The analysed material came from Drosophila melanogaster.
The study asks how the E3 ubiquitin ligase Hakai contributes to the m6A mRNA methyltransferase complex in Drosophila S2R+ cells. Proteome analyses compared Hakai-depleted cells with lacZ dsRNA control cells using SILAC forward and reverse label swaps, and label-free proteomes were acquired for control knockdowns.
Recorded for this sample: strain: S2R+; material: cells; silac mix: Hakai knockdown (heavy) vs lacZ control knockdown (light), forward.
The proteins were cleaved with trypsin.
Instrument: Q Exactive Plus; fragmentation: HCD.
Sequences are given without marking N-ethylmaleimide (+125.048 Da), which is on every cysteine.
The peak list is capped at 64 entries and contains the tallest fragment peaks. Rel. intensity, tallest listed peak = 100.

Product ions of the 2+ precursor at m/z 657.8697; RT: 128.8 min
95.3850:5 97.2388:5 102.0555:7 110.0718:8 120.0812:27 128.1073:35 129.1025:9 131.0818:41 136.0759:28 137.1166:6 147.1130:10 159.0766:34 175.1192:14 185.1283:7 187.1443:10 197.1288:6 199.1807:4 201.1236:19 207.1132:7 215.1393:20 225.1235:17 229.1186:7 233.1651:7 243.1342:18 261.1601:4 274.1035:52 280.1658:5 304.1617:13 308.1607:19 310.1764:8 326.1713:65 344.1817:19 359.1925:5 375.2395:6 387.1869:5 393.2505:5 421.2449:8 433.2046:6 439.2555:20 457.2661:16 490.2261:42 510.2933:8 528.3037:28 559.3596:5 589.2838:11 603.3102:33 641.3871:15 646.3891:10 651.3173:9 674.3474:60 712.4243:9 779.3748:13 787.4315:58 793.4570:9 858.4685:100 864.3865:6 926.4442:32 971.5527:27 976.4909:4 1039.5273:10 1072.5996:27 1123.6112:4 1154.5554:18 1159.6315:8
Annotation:
175.12 y1
304.16 y2
433.20 y3
490.23 y4
603.31 y5
674.35 y6
787.43 y7
858.47 y8
971.55 y9
1072.60 y10
1159.63 y11
243.13 b2
344.18 b3
457.27 b4
528.30 b5
641.39 b6
712.42 b7
225.12 b2-H2O
326.17 b3-H2O
439.26 b4-H2O
510.29 b5-H2O
128.11 a1
215.14 a2
185.13 int IA
102.06 immonium E
Candidates:
- [Acetyl]-LSTIALALGEER | good, 90%
PTMs: acetylation on the N-terminus
Chemical formula: C57H99N15O20
Residues the ladder does not order: none